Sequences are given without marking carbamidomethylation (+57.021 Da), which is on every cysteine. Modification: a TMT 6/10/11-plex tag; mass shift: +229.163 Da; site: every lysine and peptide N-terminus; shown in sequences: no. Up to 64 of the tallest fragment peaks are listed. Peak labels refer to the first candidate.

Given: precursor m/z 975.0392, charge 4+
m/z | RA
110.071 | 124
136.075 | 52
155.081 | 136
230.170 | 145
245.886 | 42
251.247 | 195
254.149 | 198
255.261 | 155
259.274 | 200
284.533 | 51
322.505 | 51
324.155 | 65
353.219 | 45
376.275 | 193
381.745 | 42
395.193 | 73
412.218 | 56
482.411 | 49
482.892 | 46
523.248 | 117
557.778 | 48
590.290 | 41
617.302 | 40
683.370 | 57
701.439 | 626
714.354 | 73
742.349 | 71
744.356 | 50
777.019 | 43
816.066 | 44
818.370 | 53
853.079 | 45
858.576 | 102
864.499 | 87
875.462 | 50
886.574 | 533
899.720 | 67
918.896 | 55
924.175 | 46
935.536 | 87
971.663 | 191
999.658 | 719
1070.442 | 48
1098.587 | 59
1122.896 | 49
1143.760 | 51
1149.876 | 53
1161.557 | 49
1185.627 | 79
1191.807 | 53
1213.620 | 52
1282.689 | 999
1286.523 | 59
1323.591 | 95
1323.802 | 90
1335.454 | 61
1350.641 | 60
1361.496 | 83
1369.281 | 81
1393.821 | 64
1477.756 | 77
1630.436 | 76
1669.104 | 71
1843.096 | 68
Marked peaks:
110.071 imm(H)
136.075 imm(Y)
155.081 int(PG)
230.170 whole tag
254.149 int(PGV)
324.155 int(PPE)
353.219 int(PGVV)
376.275 y1
395.193 int(PPEA)
523.248 int(PPEAQ)
701.439 y4
858.576 a4
864.499 y5
886.574 b4
935.536 y6
971.663 a5
999.658 b5
1185.627 y8
1282.689 y9
ID: GKIEIPPEAQPGVVPSVYTGHPSYAYPLDK - 0.90
Mods: only the fixed ones | Precursor mass error: -1.4 ppm | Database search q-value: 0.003 | From protein: DUF4476 domain-containing protein (MGAL_10B066560, A0A8B6H7A5) | Position in protein: 180-209 | Measured neutral mass: 3896.128 Da | Order not shown by the fragments: G1-E4, P6-H21, S23-Y24, P27-D29

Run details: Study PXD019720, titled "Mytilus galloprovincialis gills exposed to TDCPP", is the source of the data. organism=Mytilus galloprovincialis. The sample: run type: fraction series; material: gills; mixed conditions: control, solvent control (acetone) and TDCPP 10 µg/L at 7 and 28 days; extract: high pH reversed-phase peptide fraction; fraction: fraction 7. Enzyme: trypsin. The data come from LTQ Orbitrap Elite.